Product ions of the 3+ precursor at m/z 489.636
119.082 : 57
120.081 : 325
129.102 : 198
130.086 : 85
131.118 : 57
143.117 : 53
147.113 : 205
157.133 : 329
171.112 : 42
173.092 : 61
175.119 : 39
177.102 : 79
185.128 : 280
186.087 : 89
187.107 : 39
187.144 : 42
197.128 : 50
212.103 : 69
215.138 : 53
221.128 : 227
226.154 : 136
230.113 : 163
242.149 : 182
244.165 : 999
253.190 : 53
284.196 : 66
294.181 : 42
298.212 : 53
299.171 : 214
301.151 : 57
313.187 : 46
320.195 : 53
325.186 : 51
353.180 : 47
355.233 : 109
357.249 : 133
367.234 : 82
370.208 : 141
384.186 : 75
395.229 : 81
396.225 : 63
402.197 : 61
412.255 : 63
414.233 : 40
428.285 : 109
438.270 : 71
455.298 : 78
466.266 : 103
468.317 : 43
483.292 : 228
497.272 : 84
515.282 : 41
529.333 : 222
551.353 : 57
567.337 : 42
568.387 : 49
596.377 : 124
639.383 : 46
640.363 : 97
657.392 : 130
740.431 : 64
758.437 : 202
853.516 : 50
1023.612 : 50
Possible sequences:
1. LAIQGLLTQTALPK, high
Modifications: none
Elemental formula: C67H119N17O19
Matched intensity: 75%
Bond coverage: 11 of 13
Protein match: acetyl-CoA C-acyltransferase (PTTT1_LOCUS8188, A0A8J9SFU2)
Order not shown by the fragments: L1-A2, Q4-G5
Annotated peaks:
  147.11 y1
  244.17 y2
  357.25 y3
  428.29 y4
  529.33 y5
  657.39 y6
  758.44 y7
  185.13 b2
  298.21 b3
  483.29 b5
  596.38 b6
  129.10 y1-H2O
  130.09 y1-NH3
  226.15 y2-H2O
  639.38 y6-H2O
  640.36 y6-NH3
  320.20 y6-H2O^2
  740.43 y7-H2O
  853.52 y8-H2O
  1023.61 y10-H2O
  466.27 b5-NH3
  157.13 a2
  455.30 a5
  143.12 internal GL-CO
  171.11 internal GL
  173.09 internal TA
  186.09 internal QG
  187.14 internal LT-CO
  197.13 internal LT-H2O
  212.10 internal TQ-H2O
  215.14 internal LT
  230.11 internal TQ
  242.15 internal IQ
  284.20 internal GLL
  299.17 internal IQG
  301.15 internal QTA
  313.19 internal AIQ
  370.21 internal AIQG
  402.20 internal TQTA
  412.26 internal IQGL
  414.23 internal QTAL

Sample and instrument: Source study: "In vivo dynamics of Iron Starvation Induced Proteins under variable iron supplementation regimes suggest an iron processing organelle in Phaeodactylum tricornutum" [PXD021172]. Species: Phaeodactylum tricornutum. Digestion: trypsin. Spectrometer: Q Exactive Plus.